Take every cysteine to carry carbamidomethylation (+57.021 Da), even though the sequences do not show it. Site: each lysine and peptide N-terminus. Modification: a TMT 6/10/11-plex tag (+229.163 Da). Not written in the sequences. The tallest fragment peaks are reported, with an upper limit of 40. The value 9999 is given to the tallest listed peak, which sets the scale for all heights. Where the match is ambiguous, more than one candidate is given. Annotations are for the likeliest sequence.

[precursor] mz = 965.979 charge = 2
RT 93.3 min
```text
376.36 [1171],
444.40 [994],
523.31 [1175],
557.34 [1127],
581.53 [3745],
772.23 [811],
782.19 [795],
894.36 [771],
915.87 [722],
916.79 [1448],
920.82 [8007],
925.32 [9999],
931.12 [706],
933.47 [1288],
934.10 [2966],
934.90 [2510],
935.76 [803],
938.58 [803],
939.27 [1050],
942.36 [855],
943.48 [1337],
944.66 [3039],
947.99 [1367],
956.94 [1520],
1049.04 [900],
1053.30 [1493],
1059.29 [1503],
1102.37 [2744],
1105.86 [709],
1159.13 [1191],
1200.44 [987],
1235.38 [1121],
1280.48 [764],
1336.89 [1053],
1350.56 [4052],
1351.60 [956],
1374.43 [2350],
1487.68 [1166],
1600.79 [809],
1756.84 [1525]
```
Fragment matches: {"b2+": 444.40, "b3+": 557.34, "y4+": 581.53, "b5+": 772.23, "y7-NH3+": 925.32, "y7+": 942.36, "p-H2O++": 956.94, "y8+": 1102.37, "y9+": 1159.13, "b9+": 1235.38, "b10+": 1350.56, "b10+ isotope": 1351.60, "y11+": 1374.43, "y12+": 1487.68, "y13+": 1600.79, "b13+": 1756.84}
Putative peptide: TLLSQGCFVDYQDR 99%
Mods: only the fixed ones
Chemical formula: C81[13C]4H132N21[15N]O27S
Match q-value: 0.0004
Species: Homo sapiens
Observed mass: 1929.943 Da
Order not fixed by the main ion series: S4-Q5, F8-V9, Y11-D13

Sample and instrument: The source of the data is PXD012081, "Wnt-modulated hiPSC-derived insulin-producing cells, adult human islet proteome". Sample source (organism): Homo sapiens. Proteolysis: trypsin. MS instrument: Orbitrap Fusion | fragmentation: CID. Expect fragment mass errors of up to 0.5 m/z.